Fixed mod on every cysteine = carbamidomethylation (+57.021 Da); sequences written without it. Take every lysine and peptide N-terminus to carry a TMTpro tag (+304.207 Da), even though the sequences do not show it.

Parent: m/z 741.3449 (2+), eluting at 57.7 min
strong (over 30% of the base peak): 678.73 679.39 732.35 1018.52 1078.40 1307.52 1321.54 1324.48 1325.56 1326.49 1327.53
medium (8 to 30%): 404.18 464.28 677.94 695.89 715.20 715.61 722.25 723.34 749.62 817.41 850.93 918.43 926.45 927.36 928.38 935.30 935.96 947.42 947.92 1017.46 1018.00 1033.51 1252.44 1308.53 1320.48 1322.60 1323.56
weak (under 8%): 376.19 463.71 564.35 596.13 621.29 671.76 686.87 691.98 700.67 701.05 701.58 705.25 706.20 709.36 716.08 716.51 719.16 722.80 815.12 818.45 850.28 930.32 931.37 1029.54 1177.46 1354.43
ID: VCGTFCYDR - probable, 90%
PTMs: only the fixed ones
Chemical formula: C57[13C]7H97N15[15N]2O19S2
Theoretical neutral mass: 1480.6764 Da
Precursor mass error: -0.8 ppm
Cleavages seen: 6 of 8
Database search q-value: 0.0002
Protein match: Succinate dehydrogenase flavoprotein subunit (KY5_5206c, A0A291QFH3)
Position in protein: 189-197
Observed mass: 1480.675 Da
Peak identities:
  376.19 a1
  404.18 b1
  564.35 b2
  596.13 y4-NH3
  621.29 b3
  722.25 b4
  732.35 p-H2O^2
  918.43 y7
  1029.54 b6
  1078.40 y8
  1307.52 b8
  1308.53 b8+i

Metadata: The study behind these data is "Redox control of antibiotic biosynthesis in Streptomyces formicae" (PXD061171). Taxon: Streptomyces formicae. Conditions of this sample: material: whole-cell biomass; medium: SFM agar; time: 5 days growth. Cleavage enzyme: trypsin. Precursors were fragmented using CID; instrument: Orbitrap Eclipse. Fragments were measured at unit resolution, so match them within 0.5 m/z.